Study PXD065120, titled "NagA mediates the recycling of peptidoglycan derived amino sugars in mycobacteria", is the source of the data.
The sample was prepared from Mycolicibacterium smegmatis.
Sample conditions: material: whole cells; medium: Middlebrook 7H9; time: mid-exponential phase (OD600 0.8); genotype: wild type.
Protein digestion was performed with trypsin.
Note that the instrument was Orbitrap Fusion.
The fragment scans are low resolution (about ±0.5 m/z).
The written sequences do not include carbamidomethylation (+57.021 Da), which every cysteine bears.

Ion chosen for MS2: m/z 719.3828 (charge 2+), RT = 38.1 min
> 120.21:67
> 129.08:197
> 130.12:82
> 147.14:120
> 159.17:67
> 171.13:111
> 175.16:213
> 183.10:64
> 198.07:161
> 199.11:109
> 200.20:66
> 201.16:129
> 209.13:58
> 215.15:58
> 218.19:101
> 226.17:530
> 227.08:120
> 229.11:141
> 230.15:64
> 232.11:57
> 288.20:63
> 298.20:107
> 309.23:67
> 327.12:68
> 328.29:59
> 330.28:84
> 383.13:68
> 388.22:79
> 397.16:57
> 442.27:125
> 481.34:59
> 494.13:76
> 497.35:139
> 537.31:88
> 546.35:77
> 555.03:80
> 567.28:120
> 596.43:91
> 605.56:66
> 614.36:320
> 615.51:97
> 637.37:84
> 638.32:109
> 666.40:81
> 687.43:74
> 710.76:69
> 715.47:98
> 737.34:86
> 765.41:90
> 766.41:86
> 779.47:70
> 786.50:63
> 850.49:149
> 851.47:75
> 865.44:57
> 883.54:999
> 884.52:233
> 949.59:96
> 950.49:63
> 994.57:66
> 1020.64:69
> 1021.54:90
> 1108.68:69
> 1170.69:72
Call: LDTPQPATPEAVAK [very high, 99%]
PTMs: none
Molecular formula: C63H104N16O22
Precursor error: -0.0 ppm
Intensity explained: 46%
Source protein: Polyphosphate glucokinase (MSMEG_2760, A0QW03)
Protein positions: 50-63
Taxon: Mycolicibacterium smegmatis
Residues whose order the peaks leave open: L1-D2, P4-Q5, P9-E10, A11-V12
Peak labels:
y1 +K	147.14
y2 +A	218.19
y4 +AV	388.22
y6 +PE	614.36
y7 +T	715.47
y8 +A	786.50
y9 +P	883.54
y9²⁺	442.27
y11 +PQ	1108.68
y11²⁺	555.03
y12²⁺ +T	605.56
b2 +LD	229.11
b3 +T	330.28
y1-H2O	129.08
y9-H2O	865.44
y10-NH3	994.57
y10-H2O²⁺	497.35
b5-H2O	537.31
a2 or y2-NH3	201.16
y6-H2O or y12-H2O²⁺	596.43
y6 M+1	615.51
y9 M+1	884.52